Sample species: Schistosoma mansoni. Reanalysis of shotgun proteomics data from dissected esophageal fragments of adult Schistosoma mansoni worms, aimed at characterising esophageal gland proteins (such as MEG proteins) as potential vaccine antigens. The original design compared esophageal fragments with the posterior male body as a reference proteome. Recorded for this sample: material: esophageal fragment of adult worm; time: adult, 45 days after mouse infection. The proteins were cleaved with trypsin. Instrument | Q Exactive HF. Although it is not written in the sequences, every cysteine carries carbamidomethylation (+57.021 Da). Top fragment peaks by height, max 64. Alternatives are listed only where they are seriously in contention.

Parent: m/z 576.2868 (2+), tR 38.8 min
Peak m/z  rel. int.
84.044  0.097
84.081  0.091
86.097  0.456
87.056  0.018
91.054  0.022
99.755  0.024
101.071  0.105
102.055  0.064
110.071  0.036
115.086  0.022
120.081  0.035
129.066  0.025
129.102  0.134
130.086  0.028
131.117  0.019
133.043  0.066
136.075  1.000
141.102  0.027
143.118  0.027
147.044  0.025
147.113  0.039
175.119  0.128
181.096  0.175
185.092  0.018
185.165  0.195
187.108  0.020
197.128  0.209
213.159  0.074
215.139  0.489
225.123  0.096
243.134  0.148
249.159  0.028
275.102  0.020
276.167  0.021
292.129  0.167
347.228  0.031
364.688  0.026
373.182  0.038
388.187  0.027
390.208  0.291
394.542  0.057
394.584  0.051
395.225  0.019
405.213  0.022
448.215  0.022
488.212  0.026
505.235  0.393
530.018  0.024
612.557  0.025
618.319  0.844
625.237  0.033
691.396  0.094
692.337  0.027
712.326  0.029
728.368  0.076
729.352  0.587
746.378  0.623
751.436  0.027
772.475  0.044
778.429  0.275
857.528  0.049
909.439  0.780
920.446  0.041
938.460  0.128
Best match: ELYQLDNTR, 99%
PTMs: none | Elemental formula: C49H78N14O18 | Mass error: -2.4 ppm | Cleavages seen: 7 of 8 | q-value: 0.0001 | Species: Schistosoma mansoni | Neutral mass: 1150.559 Da
Interpreted peaks: 175.119 y1; 276.167 y2; 390.208 y3; 505.235 y4; 618.319 y5; 746.378 y6; 909.439 y7; 243.134 b2; 373.182 y3-NH3; 488.212 y4-NH3; 728.368 y6-H2O; 729.352 y6-NH3; 364.688 y6-H2O(2+); 225.123 b2-H2O; 388.187 b3-H2O; 102.055 a1; 215.139 a2; 292.129 internal YQ; 405.213 internal LYQ; 84.044 immonium E-H2O; 86.097 immonium L/I; 87.056 immonium N; 101.071 immonium Q; 136.075 immonium Y
Probable second peptide in the scan: VLCSGSSLSLK, 2+, precursor 575.81. Ions: 147.113 y1; 213.159 b2; 347.228 y3; 691.396 y7; 778.429 y8; 938.460 y9